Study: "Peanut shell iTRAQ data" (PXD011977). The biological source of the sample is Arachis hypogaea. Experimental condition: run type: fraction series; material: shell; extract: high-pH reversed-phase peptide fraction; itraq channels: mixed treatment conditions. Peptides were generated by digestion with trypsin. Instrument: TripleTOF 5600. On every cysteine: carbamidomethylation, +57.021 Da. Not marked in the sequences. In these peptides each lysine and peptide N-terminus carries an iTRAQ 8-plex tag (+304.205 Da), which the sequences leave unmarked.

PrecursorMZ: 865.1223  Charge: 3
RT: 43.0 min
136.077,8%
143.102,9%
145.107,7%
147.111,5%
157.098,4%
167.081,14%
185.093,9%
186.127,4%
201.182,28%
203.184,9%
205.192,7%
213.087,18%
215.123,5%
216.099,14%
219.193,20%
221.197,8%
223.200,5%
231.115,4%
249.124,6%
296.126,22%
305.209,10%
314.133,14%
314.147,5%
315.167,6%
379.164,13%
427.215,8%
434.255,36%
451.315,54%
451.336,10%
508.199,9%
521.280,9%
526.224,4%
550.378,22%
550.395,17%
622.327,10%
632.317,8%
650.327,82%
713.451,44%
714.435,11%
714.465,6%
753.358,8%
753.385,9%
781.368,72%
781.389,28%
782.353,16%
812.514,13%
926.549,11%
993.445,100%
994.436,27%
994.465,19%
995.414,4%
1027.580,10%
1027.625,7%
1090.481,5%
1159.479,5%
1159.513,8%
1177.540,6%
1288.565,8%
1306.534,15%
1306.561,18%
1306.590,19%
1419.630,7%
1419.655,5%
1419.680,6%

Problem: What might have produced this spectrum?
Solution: ESEMPDPSELFTNVYVK (99%)

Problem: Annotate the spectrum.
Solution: 993.445 b6; 650.327 b3; 781.368 b4; 451.315 y1; 713.451 y3; 434.255 b1; 550.378 y2; 1306.590 b9; 213.087 internal PD; 167.081 internal PS-H2O; 314.133 internal PSE; 812.514 y4; 926.549 y5; 305.209 tag ion; 622.327 a3; 521.280 b2; 185.093 internal PS; 1288.565 b9-H2O; 1159.513 b8-H2O; 632.317 b3-H2O; 427.215 internal PSEL; 136.077 imm(Y); 1027.625 y6; 315.167 internal TNV; 1177.540 b8; 249.124 internal FT; 1090.481 b7; 1419.655 b10; 157.098 internal PS-CO

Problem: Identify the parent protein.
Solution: Pyruvate dehydrogenase E1 component subunit alpha (Ahy_A03g011010, A0A444ZV61), residues 358 to 374.